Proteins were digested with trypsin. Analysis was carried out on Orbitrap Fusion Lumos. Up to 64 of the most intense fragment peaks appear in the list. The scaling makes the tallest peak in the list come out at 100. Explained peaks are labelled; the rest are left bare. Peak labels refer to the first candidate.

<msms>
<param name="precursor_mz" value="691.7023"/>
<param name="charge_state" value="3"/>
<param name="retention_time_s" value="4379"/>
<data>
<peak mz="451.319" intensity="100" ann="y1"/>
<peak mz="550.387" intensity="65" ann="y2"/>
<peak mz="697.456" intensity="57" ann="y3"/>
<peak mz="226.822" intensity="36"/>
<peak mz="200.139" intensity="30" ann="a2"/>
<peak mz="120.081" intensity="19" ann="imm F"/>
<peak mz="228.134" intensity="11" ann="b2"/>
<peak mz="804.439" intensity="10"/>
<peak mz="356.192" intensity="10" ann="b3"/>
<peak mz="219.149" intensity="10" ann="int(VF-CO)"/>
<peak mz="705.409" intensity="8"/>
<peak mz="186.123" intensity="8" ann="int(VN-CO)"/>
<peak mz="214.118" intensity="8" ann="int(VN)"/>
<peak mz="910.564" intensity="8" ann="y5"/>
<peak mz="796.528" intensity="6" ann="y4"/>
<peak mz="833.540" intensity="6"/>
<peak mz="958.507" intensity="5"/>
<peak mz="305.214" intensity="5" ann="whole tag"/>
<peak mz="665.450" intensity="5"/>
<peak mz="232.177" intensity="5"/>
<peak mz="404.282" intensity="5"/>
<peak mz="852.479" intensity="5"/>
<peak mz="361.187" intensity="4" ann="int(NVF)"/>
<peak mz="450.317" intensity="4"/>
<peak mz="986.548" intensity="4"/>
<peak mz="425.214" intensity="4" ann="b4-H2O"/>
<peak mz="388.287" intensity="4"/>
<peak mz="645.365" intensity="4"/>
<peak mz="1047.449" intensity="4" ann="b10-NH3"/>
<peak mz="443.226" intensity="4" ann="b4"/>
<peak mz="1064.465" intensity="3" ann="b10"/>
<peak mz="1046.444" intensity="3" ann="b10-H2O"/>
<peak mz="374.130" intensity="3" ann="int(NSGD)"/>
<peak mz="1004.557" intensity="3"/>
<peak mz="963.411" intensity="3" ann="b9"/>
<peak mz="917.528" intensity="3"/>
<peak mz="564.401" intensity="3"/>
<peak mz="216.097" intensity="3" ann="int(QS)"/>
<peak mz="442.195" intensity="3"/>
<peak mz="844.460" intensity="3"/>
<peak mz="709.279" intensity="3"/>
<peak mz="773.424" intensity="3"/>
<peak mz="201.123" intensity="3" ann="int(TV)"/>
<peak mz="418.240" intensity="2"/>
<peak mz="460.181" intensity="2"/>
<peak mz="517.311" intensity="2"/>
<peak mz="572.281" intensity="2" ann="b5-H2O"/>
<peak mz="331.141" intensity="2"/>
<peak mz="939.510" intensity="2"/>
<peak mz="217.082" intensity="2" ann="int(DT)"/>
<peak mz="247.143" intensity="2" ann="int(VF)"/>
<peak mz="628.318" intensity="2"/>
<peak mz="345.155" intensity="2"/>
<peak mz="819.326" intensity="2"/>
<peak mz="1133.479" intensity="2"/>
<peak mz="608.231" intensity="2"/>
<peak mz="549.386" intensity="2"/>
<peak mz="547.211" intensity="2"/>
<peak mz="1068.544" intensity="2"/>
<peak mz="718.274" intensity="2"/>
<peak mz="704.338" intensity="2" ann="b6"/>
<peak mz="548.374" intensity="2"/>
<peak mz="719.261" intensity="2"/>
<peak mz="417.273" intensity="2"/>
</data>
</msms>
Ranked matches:
- NIQSFNSGDTVNVFVK(tmtpro), 99%
Elemental formula: C86[13C]7H146N22[15N]2O29; Error: -0.6 ppm; Matched intensity: 71%; Backbone bonds with an ion: 11 of 15; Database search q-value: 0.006; Protein's organism: Bdellovibrio bacteriovorus; Stretches of unproven order: N1-I2, F5-N6, S7-D9